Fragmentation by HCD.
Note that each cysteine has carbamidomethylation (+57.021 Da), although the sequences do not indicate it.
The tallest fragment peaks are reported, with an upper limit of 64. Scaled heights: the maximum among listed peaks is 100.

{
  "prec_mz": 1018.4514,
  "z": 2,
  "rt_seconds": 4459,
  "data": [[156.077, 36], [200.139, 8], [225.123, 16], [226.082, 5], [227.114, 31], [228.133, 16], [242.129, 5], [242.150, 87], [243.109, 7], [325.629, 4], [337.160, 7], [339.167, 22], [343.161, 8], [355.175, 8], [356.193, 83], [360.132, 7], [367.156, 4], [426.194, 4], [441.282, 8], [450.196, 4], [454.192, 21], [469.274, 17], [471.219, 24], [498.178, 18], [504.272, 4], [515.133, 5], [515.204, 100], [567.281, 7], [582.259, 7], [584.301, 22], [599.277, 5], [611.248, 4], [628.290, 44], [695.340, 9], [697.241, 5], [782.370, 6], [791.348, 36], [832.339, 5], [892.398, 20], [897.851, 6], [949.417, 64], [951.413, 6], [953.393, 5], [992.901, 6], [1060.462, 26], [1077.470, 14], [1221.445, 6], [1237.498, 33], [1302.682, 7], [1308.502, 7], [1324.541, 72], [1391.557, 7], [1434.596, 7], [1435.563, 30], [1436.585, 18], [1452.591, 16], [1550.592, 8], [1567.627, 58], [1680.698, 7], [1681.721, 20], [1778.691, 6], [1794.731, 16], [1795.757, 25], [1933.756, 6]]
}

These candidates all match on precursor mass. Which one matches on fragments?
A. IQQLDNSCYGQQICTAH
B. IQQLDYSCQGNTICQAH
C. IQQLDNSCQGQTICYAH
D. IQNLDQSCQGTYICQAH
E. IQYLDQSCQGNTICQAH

D
Matched b and y ions stand at 7 for A, 8 for B, 9 for C, 20 for D and 8 for E.

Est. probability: 0.99
Fragment assignments: y4 at 515.204, b2 at 242.150, b3 at 356.193, y11 at 1324.541, y8 at 949.417, y13 at 1567.627, y5 at 628.290, y6 at 791.348, y1 at 156.077, y10 at 1237.498, y2 at 227.114, y12-NH3 at 1435.563, y9-NH3 at 1060.462, int QNLD at 471.219, b3-NH3 at 339.167, b5 at 584.301, y7 at 892.398, b14 at 1681.721, y4-NH3 at 498.178, b4 at 469.274, y15 at 1794.731, y12 at 1452.591, int NL at 228.133, b2-NH3 at 225.123, y9 at 1077.470, b6-NH3 at 695.340, a4 at 441.282, int NLD at 343.161, y3 at 355.175, y13-NH3 at 1550.592, int NL-CO at 200.139, y14 at 1680.698, y3-H2O at 337.160, int QN at 243.109, b5-NH3 at 567.281, int CQA at 360.132, y12-H2O at 1434.596, b7-NH3 at 782.370, y16-NH3²⁺ at 953.393, y14-NH3²⁺ at 832.339, int QGTY at 450.196